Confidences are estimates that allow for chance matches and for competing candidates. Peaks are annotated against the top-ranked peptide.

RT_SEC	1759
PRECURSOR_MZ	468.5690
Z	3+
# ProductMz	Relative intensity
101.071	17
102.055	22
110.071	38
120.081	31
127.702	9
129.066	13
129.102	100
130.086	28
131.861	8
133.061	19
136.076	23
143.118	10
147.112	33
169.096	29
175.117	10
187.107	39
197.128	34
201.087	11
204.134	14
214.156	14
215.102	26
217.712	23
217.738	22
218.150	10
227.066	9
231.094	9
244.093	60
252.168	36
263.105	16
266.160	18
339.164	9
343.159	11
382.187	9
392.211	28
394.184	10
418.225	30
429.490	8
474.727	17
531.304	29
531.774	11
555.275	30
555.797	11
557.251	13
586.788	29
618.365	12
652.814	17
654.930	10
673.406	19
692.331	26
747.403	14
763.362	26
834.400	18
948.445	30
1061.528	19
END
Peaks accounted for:
  147.112 y1
  204.134 y2
  392.211 y4
  555.275 y5
  692.331 y6
  763.362 y7
  382.187 y7++
  834.400 y8
  948.445 y9
  474.727 y9++
  1061.528 y10
  652.814 y12++
  215.102 b2
  343.159 b3
  129.102 y1-H2O
  130.086 y1-NH3
  586.788 y11-NH3++
  187.107 a2
  101.071 imm(Q)
  110.071 imm(H)
  136.076 imm(Y)
First choice: VDQLNAAHYSTGK
Match probability: 0.99
Runners-up: none close
Elemental formula: C60H94N18O21
Cleavages seen: 11 of 12
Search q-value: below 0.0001
From protein: RING-type E3 ubiquitin-protein ligase PPIL2 (Ppil2, Q9D787)
Protein's organism: Mus musculus
Measured neutral mass: 1402.685 Da
Residues the ladder does not order: S10-T11

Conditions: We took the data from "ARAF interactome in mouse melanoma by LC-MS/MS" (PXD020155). Organism(s): Mus musculus. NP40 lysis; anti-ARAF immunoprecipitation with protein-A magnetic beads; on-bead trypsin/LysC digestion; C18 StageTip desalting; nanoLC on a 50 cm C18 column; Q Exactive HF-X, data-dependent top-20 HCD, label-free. Sample conditions: strain: NRAS-mutated mouse melanoma cells; material: cultured melanoma cells; medium: HAM F-12 with 10% fetal bovine serum; extract: anti-ARAF immunoprecipitation, on-bead tryptic digest. The proteins had been digested by trypsin. Instrument and fragmentation method: Q Exactive HF-X, HCD.